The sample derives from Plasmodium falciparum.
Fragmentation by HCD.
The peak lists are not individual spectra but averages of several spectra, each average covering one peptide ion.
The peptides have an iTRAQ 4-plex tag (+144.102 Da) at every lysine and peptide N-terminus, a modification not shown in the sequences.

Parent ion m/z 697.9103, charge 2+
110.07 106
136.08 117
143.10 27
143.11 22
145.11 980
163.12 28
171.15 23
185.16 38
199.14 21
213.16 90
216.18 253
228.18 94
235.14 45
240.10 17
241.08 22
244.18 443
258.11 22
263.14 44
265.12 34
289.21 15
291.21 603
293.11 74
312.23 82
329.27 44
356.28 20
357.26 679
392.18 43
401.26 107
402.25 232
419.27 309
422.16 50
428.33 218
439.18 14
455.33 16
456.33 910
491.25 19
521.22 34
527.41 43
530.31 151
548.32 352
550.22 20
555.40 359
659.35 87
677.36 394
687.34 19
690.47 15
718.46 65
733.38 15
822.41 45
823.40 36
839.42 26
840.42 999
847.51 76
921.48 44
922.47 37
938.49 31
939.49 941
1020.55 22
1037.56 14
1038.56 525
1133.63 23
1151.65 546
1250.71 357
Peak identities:
- 291.21: y1
- 419.27: y2
- 548.32: y3
- 677.36: y4
- 840.42: y5
- 939.49: y6
- 1038.56: y7
- 1151.65: y8
- 244.18: b1
- 357.26: b2
- 456.33: b3
- 555.40: b4
- 718.46: b5
- 847.51: b6
- 401.26: y2-H2O
- 402.25: y2-NH3
- 530.31: y3-H2O
- 659.35: y4-H2O
- 822.41: y5-H2O
- 823.40: y5-NH3
- 921.48: y6-H2O
- 922.47: y6-NH3
- 1020.55: y7-H2O
- 1133.63: y8-H2O
- 216.18: a1
- 329.27: a2
- 428.33: a3
- 527.41: a4
- 690.47: a5
- 171.15: int VV-CO
- 185.16: int LV-CO
- 199.14: int VV
- 213.16: int LV
- 235.14: int VY-CO
- 240.10: int EQ-H2O
- 258.11: int EQ
- 263.14: int VY
- 265.12: int YE-CO
- 293.11: int YE
- 312.23: int LVV
- 392.18: int VYE
- 422.16: int YEE
- 491.25: int VVYE
- 521.22: int VYEE
- 550.22: int YEEQ
- 136.08: immonium Y
- 145.11: intact tag
Proposed peptide: VLVVYEEQK 99%
Elemental formula: C59[13C]6H107N13[15N]2O18 | Monoisotopic mass: 1393.8061 Da | Matched intensity: 93% | Backbone bonds with an ion: 8 of 8 | Order taken from the database: none